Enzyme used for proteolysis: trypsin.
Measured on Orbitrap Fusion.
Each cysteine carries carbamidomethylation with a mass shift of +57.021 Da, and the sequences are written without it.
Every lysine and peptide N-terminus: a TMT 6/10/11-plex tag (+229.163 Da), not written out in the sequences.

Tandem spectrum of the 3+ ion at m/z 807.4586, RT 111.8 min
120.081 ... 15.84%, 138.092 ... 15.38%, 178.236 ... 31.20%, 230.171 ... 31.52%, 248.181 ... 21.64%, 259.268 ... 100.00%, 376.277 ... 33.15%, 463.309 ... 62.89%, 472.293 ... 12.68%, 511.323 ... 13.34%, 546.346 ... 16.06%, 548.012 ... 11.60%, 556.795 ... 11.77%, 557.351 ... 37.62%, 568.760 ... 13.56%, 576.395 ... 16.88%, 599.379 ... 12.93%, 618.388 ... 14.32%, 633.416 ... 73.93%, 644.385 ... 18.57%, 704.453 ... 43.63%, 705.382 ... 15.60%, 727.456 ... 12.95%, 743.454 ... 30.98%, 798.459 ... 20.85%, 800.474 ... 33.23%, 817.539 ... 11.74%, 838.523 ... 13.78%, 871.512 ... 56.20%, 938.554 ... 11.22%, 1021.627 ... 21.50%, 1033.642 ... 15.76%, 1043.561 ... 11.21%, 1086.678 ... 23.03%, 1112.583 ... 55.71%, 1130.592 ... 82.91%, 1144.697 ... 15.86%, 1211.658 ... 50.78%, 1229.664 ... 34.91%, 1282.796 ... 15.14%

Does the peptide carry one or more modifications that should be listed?
Modified: yes (deamidation on N3).

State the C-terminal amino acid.
K (lysine).

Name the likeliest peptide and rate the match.
LVN(+0.98)SVGAGDSVVAGFLAGISK
Chance of being right: 90%
Close rivals: n/a

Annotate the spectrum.
120.08 -> Imm-F, 230.17 -> intact tag, 376.28 -> y1, 463.31 -> y2, 557.35 -> b3, 576.40 -> y3, 633.42 -> y4, 644.39 -> b4, 704.45 -> y5, 743.45 -> b5, 800.47 -> b6, 817.54 -> y6, 871.51 -> b7, 1021.63 -> y8, 1043.56 -> b9, 1112.58 -> b10-H2O, 1130.59 -> b10, 1211.66 -> b11-H2O, 1229.66 -> b11

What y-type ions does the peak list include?
y1, y2, y3, y4, y5, y6 and y8.

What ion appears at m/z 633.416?
The signal at m/z 633.416 is annotated y4: the last 4 residues (GISK), charge 1+.